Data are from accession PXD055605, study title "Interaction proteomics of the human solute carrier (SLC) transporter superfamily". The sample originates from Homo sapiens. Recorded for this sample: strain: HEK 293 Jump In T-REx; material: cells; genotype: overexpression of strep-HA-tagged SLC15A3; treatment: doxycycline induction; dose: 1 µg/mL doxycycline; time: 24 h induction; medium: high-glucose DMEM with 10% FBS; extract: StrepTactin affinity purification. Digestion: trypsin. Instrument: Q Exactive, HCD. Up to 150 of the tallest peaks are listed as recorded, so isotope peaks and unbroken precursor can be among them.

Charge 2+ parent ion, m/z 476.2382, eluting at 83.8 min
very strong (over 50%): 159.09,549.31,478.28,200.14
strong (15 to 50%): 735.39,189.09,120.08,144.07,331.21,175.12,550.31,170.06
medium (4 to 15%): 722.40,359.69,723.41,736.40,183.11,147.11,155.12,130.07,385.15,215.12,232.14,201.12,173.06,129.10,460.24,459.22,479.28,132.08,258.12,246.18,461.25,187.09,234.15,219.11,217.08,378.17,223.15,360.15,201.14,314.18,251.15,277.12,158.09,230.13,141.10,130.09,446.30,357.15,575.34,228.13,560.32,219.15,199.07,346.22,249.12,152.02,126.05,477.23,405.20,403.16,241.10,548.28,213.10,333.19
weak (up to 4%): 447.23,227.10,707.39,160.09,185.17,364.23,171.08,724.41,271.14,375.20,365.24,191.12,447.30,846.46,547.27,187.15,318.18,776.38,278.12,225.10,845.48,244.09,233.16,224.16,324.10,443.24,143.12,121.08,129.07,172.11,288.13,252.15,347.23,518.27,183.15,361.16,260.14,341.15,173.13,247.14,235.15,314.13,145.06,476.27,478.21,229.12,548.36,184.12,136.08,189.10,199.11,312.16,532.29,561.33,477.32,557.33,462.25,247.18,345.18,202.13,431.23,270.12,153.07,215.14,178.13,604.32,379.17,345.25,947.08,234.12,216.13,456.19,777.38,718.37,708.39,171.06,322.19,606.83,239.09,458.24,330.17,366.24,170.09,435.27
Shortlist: {"DTWAFVGR": "firm, 99%"}
Modifications: none
Formula: C44H62N12O12
Calculated mass: 950.4610 Da
Precursor error: +0.9 ppm
Bonds covered: 6 of 7
Source protein: Protein O-linked-mannose beta-1,2-N-acetylglucosaminyltransferase 1 (POMGNT1, Q8WZA1)
Species: Homo sapiens
Observed mass: 950.462 Da
Order not shown by the fragments: D1-T2
Ions assigned: 159.09: W immonium, 549.31: y5, 478.28: y4, 735.39: y6, 189.09: a2, 120.08: F immonium, 331.21: y3, 175.12: y1, 550.31: y5 M+1, 359.69: y6-NH3 2+, 736.40: y6 M+1, 385.15: b3-H2O, 215.12: y2-NH3, 232.14: y2, 479.28: y4 M+1, 258.12: internal WA, 461.25: y4-NH3, 219.11: internal AF, 217.08: b2, 314.18: y3-NH3, 158.09: y1-NH3, 230.13: internal WA-CO, 219.15: internal FV-CO, 199.07: b2-H2O, 405.20: internal WAF, 403.16: b3, 160.09: W immonium M+1, 375.20: internal AFVG, 191.12: internal AF-CO, 318.18: internal AFV, 121.08: F immonium M+1, 288.13: internal TW, 260.14: internal TW-CO, 247.14: internal FV, 532.29: y5-NH3, 462.25: y4-NH3 M+1, 270.12: internal TW-H2O, 456.19: b4-H2O, 718.37: y6-NH3